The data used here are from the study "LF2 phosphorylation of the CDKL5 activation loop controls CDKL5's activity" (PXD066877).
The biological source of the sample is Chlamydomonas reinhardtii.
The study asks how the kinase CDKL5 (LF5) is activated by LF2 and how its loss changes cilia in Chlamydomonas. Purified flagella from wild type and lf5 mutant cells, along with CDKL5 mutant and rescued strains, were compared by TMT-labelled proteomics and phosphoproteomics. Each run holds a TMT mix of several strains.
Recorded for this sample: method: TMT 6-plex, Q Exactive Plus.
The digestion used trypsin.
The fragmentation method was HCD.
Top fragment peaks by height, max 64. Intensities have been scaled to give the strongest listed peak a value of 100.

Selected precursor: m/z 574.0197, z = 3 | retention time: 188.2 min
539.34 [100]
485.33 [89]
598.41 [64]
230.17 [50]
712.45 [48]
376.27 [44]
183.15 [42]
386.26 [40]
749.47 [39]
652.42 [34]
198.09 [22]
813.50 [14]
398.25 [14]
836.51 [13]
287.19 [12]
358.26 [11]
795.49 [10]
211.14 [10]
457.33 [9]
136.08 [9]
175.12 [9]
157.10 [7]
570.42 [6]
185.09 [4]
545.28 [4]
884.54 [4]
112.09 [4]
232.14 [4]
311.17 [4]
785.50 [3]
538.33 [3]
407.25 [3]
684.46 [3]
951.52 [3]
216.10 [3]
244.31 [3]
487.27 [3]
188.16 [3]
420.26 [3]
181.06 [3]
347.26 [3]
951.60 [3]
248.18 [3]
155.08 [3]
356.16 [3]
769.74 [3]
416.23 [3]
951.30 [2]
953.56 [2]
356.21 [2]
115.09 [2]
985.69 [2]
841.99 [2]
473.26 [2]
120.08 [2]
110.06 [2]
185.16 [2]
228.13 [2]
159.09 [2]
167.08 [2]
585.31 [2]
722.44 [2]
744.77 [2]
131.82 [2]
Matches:
1. [TMT6plex]-GVVLNTASPIYK[TMT6plex] (0.99)
PTMs: a TMT 6/10/11-plex tag on the N-terminus and a TMT 6/10/11-plex tag on K12
Error: +2.1 ppm
Matched intensity: 86%
Cleavages seen: 11 of 11
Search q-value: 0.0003
Peak assignments:
539.34 [100] y(2)
485.33 [89] b(3)
598.41 [64] b(4)
230.17 [50] tag ion
712.45 [48] b(5)
376.27 [44] y(1)
183.15 [42] int. PI-CO
386.26 [40] b(2)
749.47 [39] y(4)
652.42 [34] y(3)
198.09 [22] int. NT-H2O
813.50 [14] b(6)
398.25 [14] ?
836.51 [13] y(5)
287.19 [12] b(1)
358.26 [11] a(2)
795.49 [10] b(6)-H2O
211.14 [10] int. PI
457.33 [9] a(3)
136.08 [9] Imm-Y
175.12 [9] ?
157.10 [7] int. SP-CO
570.42 [6] a(4)
185.09 [4] int. SP
545.28 [4] ?
884.54 [4] b(7)
112.09 [4] ?
232.14 [4] ?
311.17 [4] ?
785.50 [3] a(6)
538.33 [3] ?
407.25 [3] ?
684.46 [3] a(5)
951.52 [3] ?
216.10 [3] int. NT
244.31 [3] ?
487.27 [3] ?
188.16 [3] ?
420.26 [3] ?
181.06 [3] ?
347.26 [3] ?
951.60 [3] ?
248.18 [3] ?
155.08 [3] ?
356.16 [3] ?
769.74 [3] ?
416.23 [3] ?
951.30 [2] ?
953.56 [2] b(8)-H2O
356.21 [2] ?
115.09 [2] ?
985.69 [2] ?
841.99 [2] ?
473.26 [2] ?
120.08 [2] ?
110.06 [2] ?
185.16 [2] ?
228.13 [2] int. LN
159.09 [2] ?
167.08 [2] int. SP-H2O
585.31 [2] ?
722.44 [2] ?
744.77 [2] ?
131.82 [2] ?